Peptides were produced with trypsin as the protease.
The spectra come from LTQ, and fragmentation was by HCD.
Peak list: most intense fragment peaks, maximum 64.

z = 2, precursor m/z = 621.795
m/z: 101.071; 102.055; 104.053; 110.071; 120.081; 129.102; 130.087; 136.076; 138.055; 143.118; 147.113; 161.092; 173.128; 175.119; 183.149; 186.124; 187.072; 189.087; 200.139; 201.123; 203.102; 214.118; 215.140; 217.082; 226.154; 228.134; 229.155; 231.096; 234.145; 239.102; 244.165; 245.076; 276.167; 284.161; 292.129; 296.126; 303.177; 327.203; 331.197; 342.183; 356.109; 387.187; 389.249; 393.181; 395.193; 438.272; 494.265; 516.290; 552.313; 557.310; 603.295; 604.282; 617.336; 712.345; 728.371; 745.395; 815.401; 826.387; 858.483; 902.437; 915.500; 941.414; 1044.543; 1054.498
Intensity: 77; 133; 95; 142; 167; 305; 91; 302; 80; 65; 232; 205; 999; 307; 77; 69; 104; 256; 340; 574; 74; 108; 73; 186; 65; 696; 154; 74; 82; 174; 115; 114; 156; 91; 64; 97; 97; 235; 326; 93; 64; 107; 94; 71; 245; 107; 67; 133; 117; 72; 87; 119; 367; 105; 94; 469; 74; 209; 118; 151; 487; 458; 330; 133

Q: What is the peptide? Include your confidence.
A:
- TSIDNC[Carbamidomethyl]YITR: secure

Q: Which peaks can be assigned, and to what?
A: y1 = 175.119, y2 = 276.167, y3 = 389.249, y4 = 552.313, y5 = 712.345, y6 = 826.387, y7 = 941.414, y8 = 1054.498, b2 = 189.087, b3-H2O = 284.161, a2 = 161.092, immonium Y = 136.076
Probable co-eluting peptide: MPISSDLNNPR (2+, m/z 622.31): b3 = 342.183, y6 = 728.371, y7 = 815.401, y8 = 902.437